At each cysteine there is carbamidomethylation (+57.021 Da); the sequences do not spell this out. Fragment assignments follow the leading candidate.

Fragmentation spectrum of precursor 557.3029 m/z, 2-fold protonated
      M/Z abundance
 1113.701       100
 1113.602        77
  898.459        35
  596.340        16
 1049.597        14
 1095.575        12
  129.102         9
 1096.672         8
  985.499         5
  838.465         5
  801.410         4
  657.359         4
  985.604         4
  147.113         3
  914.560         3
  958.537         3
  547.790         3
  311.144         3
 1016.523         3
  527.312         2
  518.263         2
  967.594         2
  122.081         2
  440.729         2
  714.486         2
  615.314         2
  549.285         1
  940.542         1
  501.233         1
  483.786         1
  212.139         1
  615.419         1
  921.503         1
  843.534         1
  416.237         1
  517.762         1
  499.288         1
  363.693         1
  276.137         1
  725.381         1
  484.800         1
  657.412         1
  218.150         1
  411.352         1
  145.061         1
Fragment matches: 129.102: y1-H2O; 147.113: y1; 212.139: b2-CH4SO; 218.150: y2; 276.137: b2; 499.288: y5; 501.233: b4-NH3; 518.263: b4; 596.340: y6; 615.314: b5; 725.381: y7; 838.465: y8; 921.503: y9-CH4SO; 985.499: y9; 1113.602: precursor
Best candidate: KM(+15.99)LEPPPSAK
Probability correct: 90%
Elemental formula: C49H84N12O15S; Calculated mass: 1112.5900 Da; Intensity explained: 37%; Backbone bonds with an ion: 7 of 9; Protein match: Kinesin-like protein KIF20A (KIF20A, O95235); Measured neutral mass: 1112.591 Da; Residues whose order the peaks leave open: P6-S8

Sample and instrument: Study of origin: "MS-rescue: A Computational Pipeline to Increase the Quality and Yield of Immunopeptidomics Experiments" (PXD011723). The sample was prepared from Homo sapiens. Sample details: strain: Jurkat; material: cells; health: T-cell acute lymphoblastic leukemia; treatment: lysis with sodium deoxycholate; dose: 0.25% (w/v); extract: HLA class I immunoprecipitation (W6/32); fraction: pooled odd fractions. Digestion: none; peptides measured without protease treatment. These spectra were measured on Orbitrap Fusion Lumos.